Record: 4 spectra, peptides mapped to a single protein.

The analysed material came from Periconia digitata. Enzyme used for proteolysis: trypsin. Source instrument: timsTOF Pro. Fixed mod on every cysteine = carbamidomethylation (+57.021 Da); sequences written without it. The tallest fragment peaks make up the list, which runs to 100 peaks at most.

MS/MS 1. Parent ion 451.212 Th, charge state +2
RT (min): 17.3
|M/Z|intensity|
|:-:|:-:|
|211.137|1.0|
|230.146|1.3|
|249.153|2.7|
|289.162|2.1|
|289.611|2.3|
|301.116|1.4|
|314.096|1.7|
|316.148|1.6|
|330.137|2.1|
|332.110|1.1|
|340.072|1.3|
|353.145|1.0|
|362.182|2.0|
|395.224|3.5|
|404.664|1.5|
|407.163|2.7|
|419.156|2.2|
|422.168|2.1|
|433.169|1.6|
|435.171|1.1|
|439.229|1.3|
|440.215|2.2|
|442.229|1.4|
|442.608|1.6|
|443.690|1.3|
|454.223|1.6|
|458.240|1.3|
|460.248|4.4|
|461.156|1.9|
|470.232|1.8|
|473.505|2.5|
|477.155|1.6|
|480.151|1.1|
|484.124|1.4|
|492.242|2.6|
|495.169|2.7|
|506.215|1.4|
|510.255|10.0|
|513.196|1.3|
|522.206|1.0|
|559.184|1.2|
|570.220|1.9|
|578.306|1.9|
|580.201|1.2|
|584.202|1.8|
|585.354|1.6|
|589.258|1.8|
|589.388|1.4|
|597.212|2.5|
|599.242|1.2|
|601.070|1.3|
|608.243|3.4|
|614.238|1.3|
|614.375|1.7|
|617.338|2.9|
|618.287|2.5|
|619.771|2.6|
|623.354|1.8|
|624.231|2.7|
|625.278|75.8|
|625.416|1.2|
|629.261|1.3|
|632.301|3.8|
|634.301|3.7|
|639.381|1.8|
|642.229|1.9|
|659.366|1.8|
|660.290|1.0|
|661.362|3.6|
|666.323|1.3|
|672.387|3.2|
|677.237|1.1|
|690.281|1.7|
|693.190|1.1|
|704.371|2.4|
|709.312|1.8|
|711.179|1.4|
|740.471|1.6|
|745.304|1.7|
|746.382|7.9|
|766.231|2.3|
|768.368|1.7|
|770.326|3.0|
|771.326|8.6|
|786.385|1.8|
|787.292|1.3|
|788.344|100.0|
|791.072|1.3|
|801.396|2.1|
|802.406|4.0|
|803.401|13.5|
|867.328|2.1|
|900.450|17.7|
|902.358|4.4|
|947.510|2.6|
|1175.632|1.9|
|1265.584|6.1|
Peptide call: LYDDTFK (prob. 95%)
Assigned peaks:
| m/z | ion |
|---|---|
| 395.224 | y3+ |
| 510.255 | y4+ |
| 625.278 | y5+ |
| 788.344 | y6+ |
| 492.242 | y4-H2O+ |
| 770.326 | y6-H2O+ |
| 771.326 | y6-NH3+ |
| 314.096 | DDT-H2O internal |
| 332.110 | DDT internal |
| 495.169 | YDDT internal |

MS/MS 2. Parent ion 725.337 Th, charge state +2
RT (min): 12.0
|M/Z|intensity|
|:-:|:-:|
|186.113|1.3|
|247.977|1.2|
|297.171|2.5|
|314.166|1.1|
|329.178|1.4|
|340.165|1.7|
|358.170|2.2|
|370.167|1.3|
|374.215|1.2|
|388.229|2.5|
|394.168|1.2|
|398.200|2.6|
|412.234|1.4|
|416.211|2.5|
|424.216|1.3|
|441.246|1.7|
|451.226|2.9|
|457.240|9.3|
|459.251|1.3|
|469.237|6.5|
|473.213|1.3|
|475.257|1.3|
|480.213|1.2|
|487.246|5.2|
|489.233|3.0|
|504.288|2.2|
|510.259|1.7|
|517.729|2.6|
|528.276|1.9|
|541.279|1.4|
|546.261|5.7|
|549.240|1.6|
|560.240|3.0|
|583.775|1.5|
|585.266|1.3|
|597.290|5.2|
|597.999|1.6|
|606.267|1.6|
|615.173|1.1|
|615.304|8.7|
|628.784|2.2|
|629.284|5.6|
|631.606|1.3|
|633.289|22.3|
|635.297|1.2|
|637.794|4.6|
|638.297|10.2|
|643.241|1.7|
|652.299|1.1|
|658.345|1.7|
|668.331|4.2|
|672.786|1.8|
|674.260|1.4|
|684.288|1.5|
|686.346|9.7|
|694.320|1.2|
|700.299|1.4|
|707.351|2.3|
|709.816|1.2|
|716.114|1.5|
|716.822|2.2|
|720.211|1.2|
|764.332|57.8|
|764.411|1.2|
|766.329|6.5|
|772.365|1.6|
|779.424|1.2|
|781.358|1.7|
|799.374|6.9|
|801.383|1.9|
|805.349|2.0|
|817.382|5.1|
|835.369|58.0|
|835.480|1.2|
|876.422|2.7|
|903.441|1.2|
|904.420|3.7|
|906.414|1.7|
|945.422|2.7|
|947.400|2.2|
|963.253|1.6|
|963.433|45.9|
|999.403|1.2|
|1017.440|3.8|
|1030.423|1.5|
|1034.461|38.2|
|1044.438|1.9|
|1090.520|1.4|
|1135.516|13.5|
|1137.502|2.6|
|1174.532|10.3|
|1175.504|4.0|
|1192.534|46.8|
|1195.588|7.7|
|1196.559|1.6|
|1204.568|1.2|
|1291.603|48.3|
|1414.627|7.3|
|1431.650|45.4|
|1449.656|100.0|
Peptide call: SAVGTAQAMSGDQAR (prob. 99%)
Assigned peaks:
| m/z | ion |
|---|---|
| 374.215 | y3+ |
| 489.233 | y4+ |
| 546.261 | y5+ |
| 633.289 | y6+ |
| 764.332 | y7+ |
| 835.369 | y8+ |
| 963.433 | y9+ |
| 1034.461 | y10+ |
| 517.729 | y10++ |
| 1135.516 | y11+ |
| 1192.534 | y12+ |
| 1291.603 | y13+ |
| 416.211 | b5+ |
| 487.246 | b6+ |
| 615.304 | b7+ |
| 686.346 | b8+ |
| 817.382 | b9+ |
| 904.420 | b10+ |
| 945.422 | y9-H2O+ |
| 473.213 | y9-H2O++ |
| 1017.440 | y10-NH3+ |
| 1174.532 | y12-H2O+ |
| 1175.504 | y12-NH3+ |
| 637.794 | y13-NH3++ |
| 398.200 | b5-H2O+ |
| 469.237 | b6-H2O+ |
| 597.290 | b7-H2O+ |
| 668.331 | b8-H2O+ |
| 799.374 | b9-H2O+ |
| 459.251 | a6+ |
| 658.345 | a8+ |
| 876.422 | a10+ |
| 716.822 | prec-NH3++ |
| 329.178 | AVGT internal |
| 358.170 | GTAQ internal |

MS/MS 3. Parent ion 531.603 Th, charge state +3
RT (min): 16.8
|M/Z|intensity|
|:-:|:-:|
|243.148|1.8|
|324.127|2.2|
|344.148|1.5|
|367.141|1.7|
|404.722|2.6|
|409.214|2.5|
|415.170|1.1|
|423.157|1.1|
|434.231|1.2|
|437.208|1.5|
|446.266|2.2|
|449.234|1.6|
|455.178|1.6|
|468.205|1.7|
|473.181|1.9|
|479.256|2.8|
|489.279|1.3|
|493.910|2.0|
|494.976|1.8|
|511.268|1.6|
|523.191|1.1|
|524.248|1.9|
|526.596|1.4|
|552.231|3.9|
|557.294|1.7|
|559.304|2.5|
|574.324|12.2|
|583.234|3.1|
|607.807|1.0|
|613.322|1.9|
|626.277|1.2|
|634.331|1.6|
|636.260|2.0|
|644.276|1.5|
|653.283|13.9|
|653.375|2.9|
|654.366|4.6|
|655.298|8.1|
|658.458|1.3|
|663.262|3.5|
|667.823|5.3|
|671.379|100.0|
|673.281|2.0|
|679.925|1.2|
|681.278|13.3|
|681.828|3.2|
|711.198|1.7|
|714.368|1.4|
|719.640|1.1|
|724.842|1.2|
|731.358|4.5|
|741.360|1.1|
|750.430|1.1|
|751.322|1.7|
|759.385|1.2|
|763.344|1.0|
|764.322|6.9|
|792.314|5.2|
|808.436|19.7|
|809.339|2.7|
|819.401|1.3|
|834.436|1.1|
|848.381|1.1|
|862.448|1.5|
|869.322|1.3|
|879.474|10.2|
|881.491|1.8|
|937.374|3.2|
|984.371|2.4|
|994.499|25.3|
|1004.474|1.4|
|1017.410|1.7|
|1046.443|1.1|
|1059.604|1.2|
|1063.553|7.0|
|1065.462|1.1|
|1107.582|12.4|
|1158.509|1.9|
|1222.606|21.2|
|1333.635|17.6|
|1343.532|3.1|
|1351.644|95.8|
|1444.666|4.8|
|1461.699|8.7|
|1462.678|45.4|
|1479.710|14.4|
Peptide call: LQEDIDAHPQASLR (prob. 99%)
Assigned peaks:
| m/z | ion |
|---|---|
| 446.266 | y4+ |
| 574.324 | y5+ |
| 671.379 | y6+ |
| 808.436 | y7+ |
| 404.722 | y7++ |
| 879.474 | y8+ |
| 994.499 | y9+ |
| 1107.582 | y10+ |
| 1222.606 | y11+ |
| 1351.644 | y12+ |
| 1479.710 | y13+ |
| 493.910 | y13+++ |
| 557.294 | y5-NH3+ |
| 862.448 | y8-NH3+ |
| 1333.635 | y12-H2O+ |
| 1461.699 | y13-H2O+ |
| 1462.678 | y13-NH3+ |
| 731.358 | y13-H2O++ |
| 468.205 | b4-H2O+ |
| 324.127 | DAH internal |
| 437.208 | IDAH internal |
| 473.181 | EDID internal |

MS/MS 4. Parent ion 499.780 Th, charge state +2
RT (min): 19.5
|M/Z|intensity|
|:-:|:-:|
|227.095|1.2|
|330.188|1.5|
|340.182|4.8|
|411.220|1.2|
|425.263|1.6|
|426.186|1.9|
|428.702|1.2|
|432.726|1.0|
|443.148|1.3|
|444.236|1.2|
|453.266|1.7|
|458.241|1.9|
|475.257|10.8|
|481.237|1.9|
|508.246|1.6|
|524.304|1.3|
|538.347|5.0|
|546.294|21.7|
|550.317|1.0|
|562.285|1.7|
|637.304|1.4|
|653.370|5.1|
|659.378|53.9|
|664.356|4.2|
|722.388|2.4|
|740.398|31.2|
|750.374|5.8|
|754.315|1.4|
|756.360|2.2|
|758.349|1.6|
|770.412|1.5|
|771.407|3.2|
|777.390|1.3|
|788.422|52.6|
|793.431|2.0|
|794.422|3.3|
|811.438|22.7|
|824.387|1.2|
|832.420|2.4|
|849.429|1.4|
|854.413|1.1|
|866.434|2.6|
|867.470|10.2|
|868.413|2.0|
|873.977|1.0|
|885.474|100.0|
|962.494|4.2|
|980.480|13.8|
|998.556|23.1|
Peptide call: LPELASNVR (prob. 99%)
Assigned peaks:
| m/z | ion |
|---|---|
| 475.257 | y4+ |
| 546.294 | y5+ |
| 659.378 | y6+ |
| 330.188 | y6++ |
| 788.422 | y7+ |
| 885.474 | y8+ |
| 340.182 | b3+ |
| 453.266 | b4+ |
| 524.304 | b5+ |
| 770.412 | y7-H2O+ |
| 867.470 | y8-H2O+ |
| 998.556 | prec+ |
| 411.220 | PELA internal |

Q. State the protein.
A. Actin cytoskeleton-regulatory complex protein PAN1 (PDIGIT_LOCUS14831, A0A9W4XWY8).

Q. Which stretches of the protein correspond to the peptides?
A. SAVGTAQAMSGDQAR (172-186), LYDDTFK (427-433), LQEDIDAHPQASLR (658-671), LPELASNVR (693-701).

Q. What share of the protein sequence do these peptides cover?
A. The protein has 1402 residues and they cover 45 of them (3%).